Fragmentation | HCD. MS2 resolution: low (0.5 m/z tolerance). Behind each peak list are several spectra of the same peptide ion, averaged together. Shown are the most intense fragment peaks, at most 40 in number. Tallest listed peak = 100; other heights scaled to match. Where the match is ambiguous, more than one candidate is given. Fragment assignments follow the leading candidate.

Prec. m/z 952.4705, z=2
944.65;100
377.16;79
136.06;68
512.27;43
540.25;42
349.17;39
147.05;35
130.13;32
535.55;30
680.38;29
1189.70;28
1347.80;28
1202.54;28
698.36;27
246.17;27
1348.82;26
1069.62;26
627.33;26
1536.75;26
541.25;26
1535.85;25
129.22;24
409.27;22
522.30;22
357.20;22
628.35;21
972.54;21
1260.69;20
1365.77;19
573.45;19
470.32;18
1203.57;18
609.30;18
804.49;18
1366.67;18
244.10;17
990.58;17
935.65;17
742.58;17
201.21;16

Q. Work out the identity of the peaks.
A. {"147.05": "y1", "246.17": "y2", "409.27": "y3", "522.30": "y4", "742.58": "y6", "1189.70": "y10", "1260.69": "y11", "1347.80": "y12", "129.22": "y1-H2O", "130.13": "y1-NH3", "377.16": "b3-NH3", "540.25": "b4-NH3", "627.33": "b5-NH3", "698.36": "b6-NH3", "1202.54": "b11-NH3", "136.06": "imm(Y)", "1203.57": "b11-NH3 M+1", "1348.82": "y12 M+1"}

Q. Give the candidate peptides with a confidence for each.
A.
- QQHYSAYNGLGYLYVK (confidence 99%)